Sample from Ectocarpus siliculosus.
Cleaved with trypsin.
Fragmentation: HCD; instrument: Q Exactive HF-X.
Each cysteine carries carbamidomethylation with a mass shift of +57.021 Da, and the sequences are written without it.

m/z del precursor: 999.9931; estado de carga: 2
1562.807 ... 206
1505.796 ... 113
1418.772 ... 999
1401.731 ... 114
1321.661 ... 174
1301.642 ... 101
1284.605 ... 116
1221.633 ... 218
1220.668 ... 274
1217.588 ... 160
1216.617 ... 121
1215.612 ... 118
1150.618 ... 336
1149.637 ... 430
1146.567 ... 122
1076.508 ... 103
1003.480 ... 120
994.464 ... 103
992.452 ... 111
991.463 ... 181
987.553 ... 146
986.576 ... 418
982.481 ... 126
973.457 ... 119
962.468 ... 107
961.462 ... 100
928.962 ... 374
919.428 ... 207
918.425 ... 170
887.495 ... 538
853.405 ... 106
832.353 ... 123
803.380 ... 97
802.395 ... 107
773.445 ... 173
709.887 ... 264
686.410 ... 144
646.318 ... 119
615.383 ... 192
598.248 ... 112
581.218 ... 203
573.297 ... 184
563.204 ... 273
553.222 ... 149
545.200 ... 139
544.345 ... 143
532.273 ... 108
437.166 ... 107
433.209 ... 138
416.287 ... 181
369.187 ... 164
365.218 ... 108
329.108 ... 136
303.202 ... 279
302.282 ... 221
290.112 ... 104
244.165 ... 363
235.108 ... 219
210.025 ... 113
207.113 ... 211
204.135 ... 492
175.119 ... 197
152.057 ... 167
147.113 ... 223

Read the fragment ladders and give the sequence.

Precursor m/z 999.9931, charge 2+, neutral mass 1997.972 Da.

y ions read from the C-terminal end; the starting point is water plus a proton (19.018):
y1 147.113: +128.095 = K
y2 204.135: +57.022 = G
y3 303.202: +99.067 = V
y4 416.287: +113.085 = L/I
y5 544.345: +128.058 = Q
y6 615.383: +71.038 = A
y7 686.410: +71.027 = A
y8 773.445: +87.035 = S
y9 887.495: +114.050 = N
y10 986.576: +99.081 = V
y11 1149.637: +163.061 = Y
y12 1220.668: +71.031 = A
y14 1418.772: +198.104 = possibly P + T
y15 1505.796: +87.024 = S
y16 1562.807: +57.011 = G
Remaining mass between the last y ion and MH+: 436.17 = residues left unassigned

b ladder as read from the N-terminus, with a proton (1.007) as the base:
b2 235.108: +234.101 = possibly A + Y, or F + S, or H + P
b4 437.166: +202.058 = possibly A + M, or D + S
b6 581.218: +144.052 = possibly G + S

Putting the steps together: <234.101><202.058>GS<198.104>AYVNSAAQLVGK. This is not a full sequence. L is written for L/I.

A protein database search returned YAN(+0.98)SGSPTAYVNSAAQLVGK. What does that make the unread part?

234.101 = YA (calculated 234.100)
202.058 = N(+0.98)S (calculated 202.059)
198.104 = PT (calculated 198.100)
Total: 1997.969 Da calculated, 1997.972 Da from the precursor.

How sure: 0.98
Peak annotations:
* 147.113 = y1
* 204.135 = y2
* 303.202 = y3
* 416.287 = y4
* 544.345 = y5
* 615.383 = y6
* 686.410 = y7
* 773.445 = y8
* 887.495 = y9
* 986.576 = y10
* 1149.637 = y11
* 1220.668 = y12
* 1418.772 = y14
* 709.887 = y14++
* 1505.796 = y15
* 1562.807 = y16
* 235.108 = b2
* 437.166 = b4
* 581.218 = b6
* 1401.731 = y14-NH3
* 563.204 = b6-H2O
* 832.353 = b9-H2O
* 207.113 = a2
* 553.222 = a6
* 991.463 = p-NH3++
* 433.209 = int. PTAY
* 532.273 = int. PTAYV
* 646.318 = int. PTAYVN